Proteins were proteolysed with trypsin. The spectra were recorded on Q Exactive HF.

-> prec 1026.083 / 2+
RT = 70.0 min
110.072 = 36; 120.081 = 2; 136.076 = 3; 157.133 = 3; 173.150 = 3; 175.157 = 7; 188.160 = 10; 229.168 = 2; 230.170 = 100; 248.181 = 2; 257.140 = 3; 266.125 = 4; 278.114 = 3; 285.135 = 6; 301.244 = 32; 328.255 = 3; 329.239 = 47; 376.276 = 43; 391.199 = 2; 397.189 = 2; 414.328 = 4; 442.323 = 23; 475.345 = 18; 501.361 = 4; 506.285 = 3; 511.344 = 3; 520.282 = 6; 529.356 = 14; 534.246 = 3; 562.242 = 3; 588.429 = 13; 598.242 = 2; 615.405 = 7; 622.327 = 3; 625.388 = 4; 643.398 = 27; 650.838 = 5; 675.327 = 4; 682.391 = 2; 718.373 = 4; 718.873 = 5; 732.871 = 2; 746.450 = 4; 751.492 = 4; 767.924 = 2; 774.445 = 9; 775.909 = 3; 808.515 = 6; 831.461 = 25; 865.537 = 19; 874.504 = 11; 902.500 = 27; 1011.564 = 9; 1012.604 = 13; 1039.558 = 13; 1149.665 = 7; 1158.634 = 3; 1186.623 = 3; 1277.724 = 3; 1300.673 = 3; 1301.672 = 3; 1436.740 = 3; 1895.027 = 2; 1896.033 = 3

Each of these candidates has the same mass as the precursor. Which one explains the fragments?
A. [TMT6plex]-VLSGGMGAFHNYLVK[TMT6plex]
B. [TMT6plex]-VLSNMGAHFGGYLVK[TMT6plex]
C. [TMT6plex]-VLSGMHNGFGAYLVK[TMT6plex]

B
Per candidate, the matched b and y ions number 17 for A, 22 for B and 9 for C.

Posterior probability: 99%
Fragment annotation: 376.276 = y1, 475.345 = y2, 588.429 = y3, 751.492 = y4, 808.515 = y5, 865.537 = y6, 1012.604 = y7, 1149.665 = y8, 1277.724 = y10, 329.239 = b1, 442.323 = b2, 529.356 = b3, 643.398 = b4, 774.445 = b5, 831.461 = b6, 902.500 = b7, 1039.558 = b8, 520.282 = b8^2, 1186.623 = b9, 622.327 = b10^2, 1300.673 = b11, 650.838 = b11^2, 511.344 = b3-H2O, 625.388 = b4-H2O, 301.244 = a1, 414.328 = a2, 501.361 = a3, 615.405 = a4, 874.504 = a7, 1011.564 = a8, 1158.634 = a9, 257.140 = internal HF-CO, 266.125 = internal GAH, 278.114 = internal GGY, 285.135 = internal HF, 391.199 = internal GGYL, 110.072 = imm(H), 120.081 = imm(F), 136.076 = imm(Y), 230.170 = tag ion, 1301.672 = b11 13C